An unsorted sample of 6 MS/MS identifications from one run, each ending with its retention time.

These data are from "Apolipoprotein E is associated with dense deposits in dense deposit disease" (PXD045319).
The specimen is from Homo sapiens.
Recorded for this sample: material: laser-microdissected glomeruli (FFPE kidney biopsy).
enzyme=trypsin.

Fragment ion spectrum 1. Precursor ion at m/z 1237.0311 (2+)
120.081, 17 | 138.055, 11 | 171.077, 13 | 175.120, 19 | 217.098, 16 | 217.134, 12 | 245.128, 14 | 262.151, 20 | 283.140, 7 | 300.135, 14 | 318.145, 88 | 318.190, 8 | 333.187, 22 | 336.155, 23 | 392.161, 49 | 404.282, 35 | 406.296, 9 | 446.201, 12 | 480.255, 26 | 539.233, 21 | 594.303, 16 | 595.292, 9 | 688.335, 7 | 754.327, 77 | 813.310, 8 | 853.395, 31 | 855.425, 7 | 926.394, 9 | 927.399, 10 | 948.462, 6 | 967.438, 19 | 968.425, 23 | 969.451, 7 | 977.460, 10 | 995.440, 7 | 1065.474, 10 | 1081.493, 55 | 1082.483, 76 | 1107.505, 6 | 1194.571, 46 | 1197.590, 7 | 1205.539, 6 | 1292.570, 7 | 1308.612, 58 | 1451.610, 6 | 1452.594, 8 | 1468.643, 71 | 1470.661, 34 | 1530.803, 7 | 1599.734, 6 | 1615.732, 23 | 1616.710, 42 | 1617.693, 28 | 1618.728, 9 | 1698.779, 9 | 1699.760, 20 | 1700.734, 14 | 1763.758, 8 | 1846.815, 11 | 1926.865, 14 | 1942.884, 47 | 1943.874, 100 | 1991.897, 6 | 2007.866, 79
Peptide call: FSTMPFM[+15.9949]FC[+57.0215]NINNVC[+57.0215]NFASR 90% / FSTM[+15.9949]PFMFC[+57.0215]NINNVC[+57.0215]NFASR 10%
The site of the modification is ambiguous.
Fragment annotation (top candidate): {"b3-H2O": 318.145, "y6": 754.327, "y12": 1468.643, "y11": 1308.612, "y9": 1081.493, "int(PFM[+15.9949])": 392.161, "y10": 1194.571, "y7": 853.395, "y4": 480.255, "b3": 336.155, "y13": 1615.732, "y3": 333.187, "int(PFM[+15.9949]F)": 539.233, "y2": 262.151, "y1": 175.120, "y8": 967.438, "imm F": 120.081, "b2-H2O": 217.098, "y5": 594.303, "y2-NH3": 245.128, "int(PFM[+15.9949]FC[+57.0215]N)": 813.310, "y16-NH3^2": 995.440, "y12-NH3": 1451.610}
Retention time: 67.5 min

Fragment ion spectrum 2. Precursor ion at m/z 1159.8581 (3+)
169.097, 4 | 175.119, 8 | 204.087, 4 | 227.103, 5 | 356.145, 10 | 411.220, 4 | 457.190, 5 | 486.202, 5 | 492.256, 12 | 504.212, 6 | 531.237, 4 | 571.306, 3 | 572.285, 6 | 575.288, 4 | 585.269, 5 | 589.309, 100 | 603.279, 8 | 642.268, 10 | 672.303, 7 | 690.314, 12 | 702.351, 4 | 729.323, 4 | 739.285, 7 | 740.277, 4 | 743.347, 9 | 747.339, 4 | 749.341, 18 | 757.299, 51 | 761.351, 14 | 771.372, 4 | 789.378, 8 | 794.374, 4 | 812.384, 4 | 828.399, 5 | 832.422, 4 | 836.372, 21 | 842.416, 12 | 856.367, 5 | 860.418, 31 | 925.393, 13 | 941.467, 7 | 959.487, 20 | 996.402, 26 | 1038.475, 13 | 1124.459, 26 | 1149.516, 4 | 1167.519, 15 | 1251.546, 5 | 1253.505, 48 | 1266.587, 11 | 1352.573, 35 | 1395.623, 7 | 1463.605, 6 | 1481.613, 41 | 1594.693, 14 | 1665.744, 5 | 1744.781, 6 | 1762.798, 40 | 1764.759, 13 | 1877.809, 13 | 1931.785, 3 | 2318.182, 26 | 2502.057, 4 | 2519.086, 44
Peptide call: VSGISMDVAVPEETGQDPALEVEQC[+57.0215]SC[+57.0215]PPGYR 99%
Fragment annotation: {"y5": 589.309, "y10": 1253.505, "y22": 2519.086, "y12": 1481.613, "y15": 1762.798, "y11": 1352.573, "b9": 860.418, "y9": 1124.459, "y8": 996.402, "y7": 836.372, "b10": 959.487, "y6": 749.341, "y13": 1594.693, "y16": 1877.809, "b9-H2O": 842.416, "b7": 690.314, "y4": 492.256, "int(PEETGQ)": 642.268, "int(PEE)": 356.145, "b8": 789.378, "y1": 175.119, "b10-H2O": 941.467, "b7-H2O": 672.303, "y5-NH3": 572.285, "y12-H2O": 1463.605, "y15-H2O": 1744.781, "y14": 1665.744, "int(PE)": 227.103, "int(PEET)": 457.190, "b8-H2O": 771.372, "a9": 832.422, "b2-H2O": 169.097, "b6": 575.288, "y22-NH3": 2502.057}
Retention time: 56.4 min

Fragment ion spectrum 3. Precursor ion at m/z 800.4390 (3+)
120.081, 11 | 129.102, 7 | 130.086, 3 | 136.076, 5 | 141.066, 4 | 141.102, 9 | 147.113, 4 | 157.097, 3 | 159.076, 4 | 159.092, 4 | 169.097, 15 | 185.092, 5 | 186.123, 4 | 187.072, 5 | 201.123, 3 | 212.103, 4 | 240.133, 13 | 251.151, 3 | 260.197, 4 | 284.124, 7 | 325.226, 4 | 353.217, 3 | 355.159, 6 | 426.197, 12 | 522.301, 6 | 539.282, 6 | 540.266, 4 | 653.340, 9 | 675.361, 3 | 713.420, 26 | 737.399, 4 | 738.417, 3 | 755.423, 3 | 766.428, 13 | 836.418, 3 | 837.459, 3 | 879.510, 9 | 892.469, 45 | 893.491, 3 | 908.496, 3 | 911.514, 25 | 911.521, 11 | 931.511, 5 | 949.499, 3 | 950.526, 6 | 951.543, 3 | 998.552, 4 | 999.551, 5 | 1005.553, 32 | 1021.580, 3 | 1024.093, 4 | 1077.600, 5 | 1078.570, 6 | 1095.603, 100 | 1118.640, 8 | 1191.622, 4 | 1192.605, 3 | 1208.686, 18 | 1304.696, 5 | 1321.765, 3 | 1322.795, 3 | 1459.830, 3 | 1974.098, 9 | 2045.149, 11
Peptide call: ADPAALMASLHLLPSPTPNLEIK 99%
Fragment annotation: {"y10": 1095.603, "b18^2": 892.469, "y6": 713.420, "y11": 1208.686, "int(PA)": 169.097, "int(PAA)": 240.133, "b5": 426.197, "y8": 911.521, "y19": 2045.149, "y18": 1974.098, "int(PA-CO)": 141.102, "b3": 284.124, "y1-H2O": 129.102, "b4": 355.159, "b6": 539.282, "y10-NH3": 1078.570, "b2": 187.072, "b13": 1304.696, "y10-H2O": 1077.600, "y9 iso1": 999.551, "int(PS)": 185.092, "y2": 260.197, "b12": 1191.622, "y1": 147.113, "y9": 998.552, "int(PN)": 212.103, "a2": 159.076, "y12": 1321.765, "y1-NH3": 130.086, "y21^3": 738.417, "int(SL)": 201.123, "int(LH)": 251.151, "b19^2": 949.499, "int(PAAL)": 353.217, "int(PS-CO)": 157.097}
Retention time: 80.3 min

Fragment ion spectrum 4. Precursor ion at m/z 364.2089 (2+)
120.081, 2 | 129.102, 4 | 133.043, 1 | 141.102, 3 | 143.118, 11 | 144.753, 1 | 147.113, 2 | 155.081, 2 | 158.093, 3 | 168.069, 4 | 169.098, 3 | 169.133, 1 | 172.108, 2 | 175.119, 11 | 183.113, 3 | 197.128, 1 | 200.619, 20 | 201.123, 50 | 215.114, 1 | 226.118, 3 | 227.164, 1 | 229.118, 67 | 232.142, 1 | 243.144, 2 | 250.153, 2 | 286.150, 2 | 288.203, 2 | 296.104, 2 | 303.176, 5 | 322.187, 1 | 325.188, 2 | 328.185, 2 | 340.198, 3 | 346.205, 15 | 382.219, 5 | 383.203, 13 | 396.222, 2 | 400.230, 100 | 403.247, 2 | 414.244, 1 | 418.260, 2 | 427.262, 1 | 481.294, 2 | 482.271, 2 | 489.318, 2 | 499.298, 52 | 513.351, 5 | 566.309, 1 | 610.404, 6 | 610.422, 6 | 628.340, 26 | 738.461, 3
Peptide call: VEVPAGR 99%
Fragment annotation: {"y4": 400.230, "b2": 229.118, "y5": 499.298, "a2": 201.123, "y6": 628.340, "y4^2": 200.619, "y4-NH3": 383.203, "y1": 175.119, "y3": 303.176, "y4-H2O": 382.219, "int(PA)": 169.098, "y1-NH3": 158.093, "int(PA-CO)": 141.102, "int(PAG)": 226.118, "y5^2": 250.153, "int(VPAG)": 325.188, "b3": 328.185, "y5-NH3": 482.271, "y3-NH3": 286.150, "int(VP)": 197.128, "y2-NH3": 215.114, "y2": 232.142, "int(VP-CO)": 169.133}
Retention time: 12.0 min

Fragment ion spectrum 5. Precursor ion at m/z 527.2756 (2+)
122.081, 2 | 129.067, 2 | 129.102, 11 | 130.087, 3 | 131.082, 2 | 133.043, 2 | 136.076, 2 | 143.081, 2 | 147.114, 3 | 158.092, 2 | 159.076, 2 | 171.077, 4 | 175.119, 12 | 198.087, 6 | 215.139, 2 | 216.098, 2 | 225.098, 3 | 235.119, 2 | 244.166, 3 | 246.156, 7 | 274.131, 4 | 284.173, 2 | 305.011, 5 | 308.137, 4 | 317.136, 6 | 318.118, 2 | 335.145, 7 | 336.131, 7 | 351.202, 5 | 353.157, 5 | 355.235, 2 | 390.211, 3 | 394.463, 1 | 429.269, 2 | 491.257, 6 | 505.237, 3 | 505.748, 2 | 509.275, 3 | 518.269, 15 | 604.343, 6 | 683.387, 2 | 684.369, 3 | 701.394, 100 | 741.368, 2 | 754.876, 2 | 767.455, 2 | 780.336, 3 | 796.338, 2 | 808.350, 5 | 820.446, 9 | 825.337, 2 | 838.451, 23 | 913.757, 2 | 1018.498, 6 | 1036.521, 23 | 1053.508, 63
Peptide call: QSHPLTQSR 99%
Fragment annotation: {"y6": 701.394, "y7": 838.451, "parent-H2O^2": 518.269, "y1": 175.119, "y7-H2O": 820.446, "b3-NH3": 336.131, "b3-H2O": 335.145, "y5": 604.343, "b2-H2O": 198.087, "y4": 491.257, "y6^2": 351.202, "b3": 353.157, "y6-NH3": 684.369, "int(SH)": 225.098, "y3": 390.211, "int(HP)": 235.119, "y1-NH3": 158.092, "y6-H2O": 683.387, "b2": 216.098, "int(LT)": 215.139}
Retention time: 6.6 min

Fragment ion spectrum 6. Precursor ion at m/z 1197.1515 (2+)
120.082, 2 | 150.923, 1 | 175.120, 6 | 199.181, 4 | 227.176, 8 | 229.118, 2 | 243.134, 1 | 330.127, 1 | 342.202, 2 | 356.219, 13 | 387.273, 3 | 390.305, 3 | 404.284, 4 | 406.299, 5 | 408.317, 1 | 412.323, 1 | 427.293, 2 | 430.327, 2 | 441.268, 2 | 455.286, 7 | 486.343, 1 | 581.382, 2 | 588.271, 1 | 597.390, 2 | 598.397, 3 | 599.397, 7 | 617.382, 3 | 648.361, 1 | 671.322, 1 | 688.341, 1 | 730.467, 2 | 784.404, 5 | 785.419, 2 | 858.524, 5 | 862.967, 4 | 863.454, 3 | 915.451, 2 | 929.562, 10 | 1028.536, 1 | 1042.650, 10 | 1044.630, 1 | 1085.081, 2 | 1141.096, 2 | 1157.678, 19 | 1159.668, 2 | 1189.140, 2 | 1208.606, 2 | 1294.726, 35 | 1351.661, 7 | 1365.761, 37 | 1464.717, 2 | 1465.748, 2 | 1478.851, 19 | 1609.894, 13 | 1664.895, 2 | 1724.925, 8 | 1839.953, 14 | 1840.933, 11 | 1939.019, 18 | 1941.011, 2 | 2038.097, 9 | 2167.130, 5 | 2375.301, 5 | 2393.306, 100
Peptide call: LLEVVDDMLAHDIAQLMVLVR 99%
Fragment annotation: {"parent": 2393.306, "y12": 1365.761, "y11": 1294.726, "y10": 1157.678, "y13": 1478.851, "y17": 1939.019, "y16": 1839.953, "b3": 356.219, "y14": 1609.894, "y9": 1042.650, "y8": 929.562, "y18": 2038.097, "b2": 227.176, "y15": 1724.925, "b12": 1351.661, "b4": 455.286, "y1": 175.120, "y7": 858.524, "b7": 784.404, "y19": 2167.130, "a2": 199.181, "y15^2": 862.967, "y5": 617.382, "y3": 387.273, "int(LEV)": 342.202, "b8": 915.451, "y6": 730.467, "int(EV)": 229.118, "a4": 427.293, "y4": 486.343, "int(LE)": 243.134, "b9": 1028.536}
Retention time: 96.6 min